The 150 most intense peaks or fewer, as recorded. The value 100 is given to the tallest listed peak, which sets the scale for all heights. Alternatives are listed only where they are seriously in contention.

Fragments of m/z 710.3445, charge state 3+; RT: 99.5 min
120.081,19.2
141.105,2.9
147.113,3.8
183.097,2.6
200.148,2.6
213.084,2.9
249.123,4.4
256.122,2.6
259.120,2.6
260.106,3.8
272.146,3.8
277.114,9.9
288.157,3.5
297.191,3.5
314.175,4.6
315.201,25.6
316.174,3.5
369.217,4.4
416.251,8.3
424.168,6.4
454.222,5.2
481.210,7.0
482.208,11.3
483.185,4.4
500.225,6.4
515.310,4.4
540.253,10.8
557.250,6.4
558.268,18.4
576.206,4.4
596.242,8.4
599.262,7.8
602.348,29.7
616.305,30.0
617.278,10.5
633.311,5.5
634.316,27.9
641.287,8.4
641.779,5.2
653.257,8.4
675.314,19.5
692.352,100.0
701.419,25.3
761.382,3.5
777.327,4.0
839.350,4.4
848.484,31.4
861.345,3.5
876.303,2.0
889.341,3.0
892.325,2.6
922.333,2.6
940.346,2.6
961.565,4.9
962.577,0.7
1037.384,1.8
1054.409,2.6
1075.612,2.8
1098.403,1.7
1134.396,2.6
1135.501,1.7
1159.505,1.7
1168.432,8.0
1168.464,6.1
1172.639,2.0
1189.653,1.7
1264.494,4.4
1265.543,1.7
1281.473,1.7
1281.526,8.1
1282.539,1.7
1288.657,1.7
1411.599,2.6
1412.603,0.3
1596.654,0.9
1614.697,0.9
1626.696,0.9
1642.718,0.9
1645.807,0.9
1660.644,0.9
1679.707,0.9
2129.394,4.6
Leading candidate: FEDNFDATNNLFVSVTPAK
P(correct): 0.99
Mods: none | Elemental formula: C96H141N23O32 | Monoisotopic mass: 2128.0113 Da | Error: +0.2 ppm | Intensity explained: 35% | Backbone bonds with an ion: 12 of 18 | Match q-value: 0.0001 | Observed mass: 2128.012 Da
Peak labels:
- 120.081: imm. F
- 147.113: y1
- 249.123: a2
- 277.114: b2
- 297.191: y3-H2O
- 315.201: y3
- 416.251: y4
- 515.310: y5
- 602.348: y6
- 653.257: b5
- 701.419: y7
- 848.484: y8
- 940.346: b8
- 961.565: y9
- 962.577: y9 isotope
- 1037.384: b9-NH3
- 1054.409: b9
- 1075.612: y10
- 1168.464: b10
- 1172.639: y11-NH3
- 1189.653: y11
- 1264.494: b11-NH3
- 1281.526: b11
- 1282.539: b11 isotope
- 1411.599: b12-NH3
- 1412.603: b12-NH3 isotope
- 1614.697: b14

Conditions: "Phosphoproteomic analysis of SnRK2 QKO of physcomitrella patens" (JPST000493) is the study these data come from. Sample conditions: organism: Physcomitrella patens. Proteolysis was carried out with trypsin. Spectra from TripleTOF 5600.